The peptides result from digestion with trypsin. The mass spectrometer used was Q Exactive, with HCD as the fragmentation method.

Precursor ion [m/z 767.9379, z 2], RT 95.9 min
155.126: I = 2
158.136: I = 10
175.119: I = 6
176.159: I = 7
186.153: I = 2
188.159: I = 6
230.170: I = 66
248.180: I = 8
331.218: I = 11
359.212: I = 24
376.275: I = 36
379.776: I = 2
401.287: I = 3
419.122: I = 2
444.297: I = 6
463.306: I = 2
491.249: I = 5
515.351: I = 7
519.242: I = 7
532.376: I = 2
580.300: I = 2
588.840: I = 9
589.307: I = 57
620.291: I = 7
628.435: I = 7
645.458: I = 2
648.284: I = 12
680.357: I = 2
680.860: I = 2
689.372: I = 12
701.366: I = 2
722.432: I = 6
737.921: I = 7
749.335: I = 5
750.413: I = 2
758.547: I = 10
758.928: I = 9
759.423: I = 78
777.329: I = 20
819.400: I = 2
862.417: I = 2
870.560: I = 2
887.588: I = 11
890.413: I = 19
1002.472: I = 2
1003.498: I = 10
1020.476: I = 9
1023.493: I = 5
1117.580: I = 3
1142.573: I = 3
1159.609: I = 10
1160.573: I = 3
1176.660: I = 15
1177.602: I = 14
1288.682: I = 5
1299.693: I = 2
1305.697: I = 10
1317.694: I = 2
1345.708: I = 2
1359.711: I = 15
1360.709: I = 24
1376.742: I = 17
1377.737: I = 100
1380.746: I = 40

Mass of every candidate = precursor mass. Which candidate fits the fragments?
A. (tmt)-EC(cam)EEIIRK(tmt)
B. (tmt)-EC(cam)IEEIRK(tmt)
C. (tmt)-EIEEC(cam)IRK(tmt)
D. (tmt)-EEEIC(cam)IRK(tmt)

A; (tmt)-EC(cam)EEIIRK(tmt). A count of matched b and y ions gives 17 for A, 11 for B, 10 for C and 10 for D.

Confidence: 99%
Assignments: 376.28 y1, 532.38 y2, 645.46 y3, 758.55 y4, 379.78 y4^2, 887.59 y5, 444.30 y5^2, 1176.66 y7, 588.84 y7^2, 359.21 b1, 519.24 b2, 648.28 b3, 777.33 b4, 890.41 b5, 1003.50 b6, 1159.61 b7, 580.30 b7^2, 515.35 y2-NH3, 628.44 y3-NH3, 870.56 y5-NH3, 1142.57 b7-NH3, 331.22 a1, 491.25 a2, 620.29 a3, 749.34 a4, 862.42 a5, 758.93 parent-H2O^2, 759.42 parent-NH3^2, 419.12 int(C(cam)EE), 230.17 tag ion